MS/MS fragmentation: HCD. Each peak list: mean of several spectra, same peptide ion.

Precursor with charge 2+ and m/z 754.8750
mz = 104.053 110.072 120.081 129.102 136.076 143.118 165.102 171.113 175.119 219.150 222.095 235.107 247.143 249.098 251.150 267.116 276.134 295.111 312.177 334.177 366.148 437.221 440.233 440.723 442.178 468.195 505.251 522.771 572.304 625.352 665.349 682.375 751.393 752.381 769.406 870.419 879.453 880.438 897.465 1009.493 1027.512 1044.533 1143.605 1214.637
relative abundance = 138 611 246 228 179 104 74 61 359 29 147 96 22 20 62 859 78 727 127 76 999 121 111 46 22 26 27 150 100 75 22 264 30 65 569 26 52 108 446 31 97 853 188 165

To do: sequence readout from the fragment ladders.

The precursor ion (m/z 754.8750, charge 2+) has a neutral mass of 1507.735 Da.

y series, C-terminal end first, starting from the mass of water plus a proton (19.018):
y1 175.119: +156.101 = R
y2 312.177: +137.058 = H
y3 440.233: +128.056 = Q
y5 625.352: +185.119 = maybe G + K; order not shown
y6 682.375: +57.023 = G
y7 769.406: +87.031 = S
y8 897.465: +128.059 = Q
y9 1044.533: +147.068 = F
y10 1143.605: +99.072 = V
y11 1214.637: +71.032 = A
Between the last y ion and the whole peptide (MH+): 294.11 = maybe F + M(+15.99), or M + Y; order not shown

The b series is read from the N-terminus and starts from a proton (1.007):
b2 295.111: +294.104 = maybe F + M(+15.99), or M + Y; order not shown
b3 366.148: +71.037 = A

Sequence with mass gaps: [gap 294.104]AVFQSG[gap 185.119]QHR.

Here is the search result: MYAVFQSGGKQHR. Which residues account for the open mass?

The gap of 294.104 is MY, calculated 294.104.
The gap of 185.119 is GK, calculated 185.116.
The whole peptide comes to 1507.735 Da, against 1507.735 measured.

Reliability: 99%
Ions assigned: 104.053 Imm-M, 110.072 Imm-H, 120.081 Imm-F, 136.076 Imm-Y, 143.118 internal AV-CO, 171.113 internal AV, 175.119 y1, 219.150 internal VF-CO, 235.107 internal YA, 247.143 internal VF, 267.116 a2, 276.134 internal FQ, 295.111 b2, 312.177 y2, 334.177 internal YAV, 366.148 b3, 440.233 y3, 440.723 y8-NH3^2, 522.771 y9^2, 572.304 y10^2, 625.352 y5, 665.349 y6-NH3, 682.375 y6, 751.393 y7-H2O, 752.381 y7-NH3, 769.406 y7, 879.453 y8-H2O, 880.438 y8-NH3, 897.465 y8, 1027.512 y9-NH3, 1044.533 y9, 1143.605 y10, 1214.637 y11